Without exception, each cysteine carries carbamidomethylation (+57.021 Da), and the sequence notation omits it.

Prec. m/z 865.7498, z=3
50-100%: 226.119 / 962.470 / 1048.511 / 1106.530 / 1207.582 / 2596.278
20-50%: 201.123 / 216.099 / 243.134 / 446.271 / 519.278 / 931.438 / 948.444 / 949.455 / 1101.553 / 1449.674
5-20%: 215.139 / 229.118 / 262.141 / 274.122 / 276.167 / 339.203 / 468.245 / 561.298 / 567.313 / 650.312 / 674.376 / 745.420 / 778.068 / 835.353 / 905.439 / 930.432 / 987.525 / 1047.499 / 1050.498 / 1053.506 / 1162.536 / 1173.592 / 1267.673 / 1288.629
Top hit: NTEEFDVLVVGGGATGSGCALDAVTR
Probability: 0.99
Modified residues: only the fixed ones; Formula: C108H175N31O41S; Calculated mass: 2594.2282 Da; Precursor mass error: -0.3 ppm; Matched intensity: 45%; Cleavages seen: 14 of 25; Taxon: Danio rerio; Measured neutral mass: 2594.228 Da; Stretches of unproven order: N1-T2, E3-V7, G11-A14, G16-S17, A23-V24, T25-R26
Labelled peaks: 276.167 y2 | 446.271 y4 | 561.298 y5 | 674.376 y6 | 745.420 y7 | 905.439 y8 | 962.470 y9 | 1106.530 y11 | 1207.582 y12 | 1449.674 y16 | 216.099 b2 | 835.353 b7 | 948.444 b8 | 1047.499 b9 | 930.432 b8-H2O | 201.123 VT internal | 229.118 LD internal

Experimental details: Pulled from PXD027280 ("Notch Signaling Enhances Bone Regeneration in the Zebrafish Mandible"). The origin of the sample is Danio rerio. Sample details: material: regenerating mandible tissue. Peptides were generated by digestion with trypsin. Instrument for these spectra: Q Exactive HF. These are deconvoluted peaks, so an ion of higher charge, the precursor included, can appear at its 1+ m/z.